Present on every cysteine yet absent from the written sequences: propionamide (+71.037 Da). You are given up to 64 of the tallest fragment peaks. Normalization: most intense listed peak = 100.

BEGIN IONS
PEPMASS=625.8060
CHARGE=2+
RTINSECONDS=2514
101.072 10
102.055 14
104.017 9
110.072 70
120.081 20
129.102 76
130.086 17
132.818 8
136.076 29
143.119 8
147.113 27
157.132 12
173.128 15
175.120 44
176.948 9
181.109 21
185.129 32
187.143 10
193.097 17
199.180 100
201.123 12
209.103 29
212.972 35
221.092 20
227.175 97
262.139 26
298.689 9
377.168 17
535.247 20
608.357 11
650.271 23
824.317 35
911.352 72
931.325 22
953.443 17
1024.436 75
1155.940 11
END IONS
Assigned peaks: 175.120 = y1+ +R, 535.247 = y5+, 650.271 = y6+ +D, 824.317 = y7+ +C, 911.352 = y8+ +S, 1024.436 = y9+ +L, 227.175 = b2+ +IL, 199.180 = a2+, 173.128 = int. LS-CO, 201.123 = int. LS
What it could be:
#1 ILLSCDSASDR, 99%
Mods: only the fixed ones
Chemical formula: C50H87N15O20S
Theoretical neutral mass: 1249.5973 Da
Precursor error: +0.2 ppm
Share of listed intensity explained: 46%
Bond coverage: 6 of 10
Source protein: Rho guanine nucleotide exchange factor 16 (ARHGEF16, A0AAF6DLE6)
Taxon: Bos taurus
Measured neutral mass: 1249.597 Da

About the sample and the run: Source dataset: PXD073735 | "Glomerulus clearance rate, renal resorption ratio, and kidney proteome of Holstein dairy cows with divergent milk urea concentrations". The sample derives from Bos taurus. Sample conditions: strain: German Holstein; material: kidney cortex and medulla; medium: total mixed ration, 15% crude protein. Protein cleavage by trypsin. Data were collected on Q Exactive HF.